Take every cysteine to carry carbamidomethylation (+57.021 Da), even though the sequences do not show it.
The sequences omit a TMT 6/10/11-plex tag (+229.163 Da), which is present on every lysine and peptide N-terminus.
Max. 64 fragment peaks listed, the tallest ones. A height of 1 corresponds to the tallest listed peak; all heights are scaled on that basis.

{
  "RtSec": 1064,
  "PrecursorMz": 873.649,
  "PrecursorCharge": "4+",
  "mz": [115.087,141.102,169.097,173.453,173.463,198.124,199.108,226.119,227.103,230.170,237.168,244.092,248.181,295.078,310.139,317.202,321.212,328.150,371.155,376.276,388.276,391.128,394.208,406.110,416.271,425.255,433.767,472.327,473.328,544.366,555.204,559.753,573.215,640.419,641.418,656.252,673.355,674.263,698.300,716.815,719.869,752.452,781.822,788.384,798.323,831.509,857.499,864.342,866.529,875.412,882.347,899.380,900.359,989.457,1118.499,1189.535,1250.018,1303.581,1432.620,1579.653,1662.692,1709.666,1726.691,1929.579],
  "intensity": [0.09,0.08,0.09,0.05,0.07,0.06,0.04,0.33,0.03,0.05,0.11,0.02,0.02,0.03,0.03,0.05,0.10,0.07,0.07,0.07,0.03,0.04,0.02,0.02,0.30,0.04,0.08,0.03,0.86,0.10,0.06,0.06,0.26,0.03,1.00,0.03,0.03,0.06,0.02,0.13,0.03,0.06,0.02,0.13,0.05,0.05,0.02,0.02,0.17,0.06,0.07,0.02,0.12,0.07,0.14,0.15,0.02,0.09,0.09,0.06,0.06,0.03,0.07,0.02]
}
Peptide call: SVPCDSNEANEM[Oxidation]M[Oxidation]PETPTGDSDPQPAPK
Certainty: 99%
Explained intensity: 82%
Backbone bonds with an ion: 18 of 27
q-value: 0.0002
Source protein: Sperm protein associated with the nucleus on the X chromosome A (SPANXA1, Q9NS26)
Protein's organism: Homo sapiens
Stretches of unproven order: P3-C4, P14-T16, P17-D22, P23-Q24
Explained peaks:
641.418,y4
473.328,y2
226.119,int PQ
416.271,b2
573.215,int PTGDSD
866.529,y6
1189.535,b9
1118.499,b8
788.384,b5
237.168,y2^2+
321.212,y4^2+
544.366,y3
1432.620,b11
1303.581,b10
169.097,int PA
433.767,y6^2+
141.102,int PA-CO
371.155,int PTGD
376.276,y1
328.150,int PET
1726.691,b13
989.457,b7
875.412,b6
752.452,y5-NH3
198.124,int PQ-CO
1662.692,b13-CH4SO
1579.653,b12
230.170,tag ion
317.202,b1
391.128,int NEM[Oxidation]
199.108,int TP
425.255,y6-NH3^2+
227.103,int PE
719.869,y12^2+
673.355,b4
388.276,a2
310.139,int PET-H2O
295.078,int M[Oxidation]M[Oxidation]
1709.666,b13-NH3
394.208,int PQPA
244.092,int NE

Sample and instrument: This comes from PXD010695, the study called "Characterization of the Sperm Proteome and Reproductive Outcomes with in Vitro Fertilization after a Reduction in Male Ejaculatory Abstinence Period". The sample analysed here came from Homo sapiens. Conditions of this sample: material: sperm from semen; clinical group: normal. Peptides were generated by digestion with trypsin. Tandem mass spectra were obtained on Orbitrap Fusion by means of HCD fragmentation.